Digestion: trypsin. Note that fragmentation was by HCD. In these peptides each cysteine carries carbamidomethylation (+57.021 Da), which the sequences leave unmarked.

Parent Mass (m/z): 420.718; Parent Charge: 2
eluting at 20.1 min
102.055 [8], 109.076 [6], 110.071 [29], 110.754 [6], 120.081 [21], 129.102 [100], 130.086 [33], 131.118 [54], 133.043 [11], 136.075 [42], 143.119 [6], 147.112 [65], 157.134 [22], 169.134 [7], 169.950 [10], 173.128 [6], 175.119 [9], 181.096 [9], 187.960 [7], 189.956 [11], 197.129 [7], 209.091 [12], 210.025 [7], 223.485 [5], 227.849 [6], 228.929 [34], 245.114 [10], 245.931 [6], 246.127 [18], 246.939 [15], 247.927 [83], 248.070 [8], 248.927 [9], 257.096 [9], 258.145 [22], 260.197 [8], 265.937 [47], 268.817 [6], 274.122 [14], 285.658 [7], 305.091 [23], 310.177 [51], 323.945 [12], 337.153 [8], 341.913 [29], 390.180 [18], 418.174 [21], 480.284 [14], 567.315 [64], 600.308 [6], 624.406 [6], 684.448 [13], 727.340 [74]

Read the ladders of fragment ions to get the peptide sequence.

For precursor m/z 420.718 and charge 2+: neutral mass 839.421 Da.

y ladder, starting at 19.018 for water plus a proton, read from the C-terminus:
y1 147.112: +128.094 = K
y2 310.177: +163.065 = Y
y4 480.284: +170.107 = a gap that may be A + V, or G + L/I (this step gives no order)
y5 567.315: +87.031 = S
y6 727.340: +160.025 = C(+57.02)
Delta (MH+ - last y): 113.09 = L/I

b series, N-terminal end first, starting from the mass of a proton (1.007):
b2 274.122: +273.115 = a gap that may be C(+57.02) + L/I, or S + W (this step gives no order)
b4 418.174: +144.052 = a gap that may be G + S (this step gives no order)
MH+ minus water minus the last b ion: 404.24 = an unread stretch

b 418.174 plus y 480.284 differs from the neutral mass plus two protons by 57.02 = G
b 418.174 plus y 310.177 differs from the neutral mass plus two protons by 113.09 = L/I

The matched peptide reads LCSGLYK and has a calculated mass of 839.421 Da. The masses do not tell L from I, so that choice is not read from the ladders.

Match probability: 0.99
Explained peaks: 147.11 -> y1 | 310.18 -> y2 | 480.28 -> y4 | 567.32 -> y5 | 727.34 -> y6 | 274.12 -> b2 | 418.17 -> b4 | 129.10 -> y1-H2O | 130.09 -> y1-NH3 | 246.13 -> a2 | 390.18 -> a4 | 258.15 -> internal-SGL | 305.09 -> internal-CSG | 133.04 -> imm(C(cam)) | 136.08 -> imm(Y)